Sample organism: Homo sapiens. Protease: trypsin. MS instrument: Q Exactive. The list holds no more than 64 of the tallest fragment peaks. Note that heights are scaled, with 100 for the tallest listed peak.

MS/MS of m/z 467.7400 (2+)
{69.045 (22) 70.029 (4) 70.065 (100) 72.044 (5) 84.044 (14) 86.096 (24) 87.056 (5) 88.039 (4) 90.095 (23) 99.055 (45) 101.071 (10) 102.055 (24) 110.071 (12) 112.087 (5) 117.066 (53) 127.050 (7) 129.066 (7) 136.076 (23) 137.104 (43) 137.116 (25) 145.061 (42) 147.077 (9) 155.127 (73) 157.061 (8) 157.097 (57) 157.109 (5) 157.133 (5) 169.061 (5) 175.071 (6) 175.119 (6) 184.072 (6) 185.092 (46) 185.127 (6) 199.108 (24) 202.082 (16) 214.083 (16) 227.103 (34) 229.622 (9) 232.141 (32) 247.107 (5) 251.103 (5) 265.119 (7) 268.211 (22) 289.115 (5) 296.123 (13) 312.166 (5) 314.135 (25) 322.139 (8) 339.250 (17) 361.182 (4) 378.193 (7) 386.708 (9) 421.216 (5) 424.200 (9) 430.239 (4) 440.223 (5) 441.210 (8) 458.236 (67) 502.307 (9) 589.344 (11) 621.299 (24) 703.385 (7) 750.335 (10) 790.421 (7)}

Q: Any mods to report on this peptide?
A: Yes, the peptide is modified: a heavy SILAC label on K9.

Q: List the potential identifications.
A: {"GSSNSYAIK[+8.0142]": "99%"}

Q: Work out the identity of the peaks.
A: y1 at 155.13 | y2 at 268.21 | y3 at 339.25 | y4 at 502.31 | y5 at 589.34 | y6 at 703.39 | y7 at 790.42 | b2 at 145.06 | y1-H2O at 137.12 | y7-H2O²⁺ at 386.71 | b2-H2O at 127.05 | b3-H2O at 214.08 | a2 at 117.07 | int SSN at 289.12 | int SYA at 322.14 | immonium L/I at 86.10 | immonium N at 87.06 | immonium Y at 136.08

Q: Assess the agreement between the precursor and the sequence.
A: By calculation the m/z is 467.7396, which means an error of +0.8 ppm.

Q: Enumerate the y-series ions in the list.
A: y1, y2, y3, y4, y5, y6 and y7.

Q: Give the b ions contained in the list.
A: b2.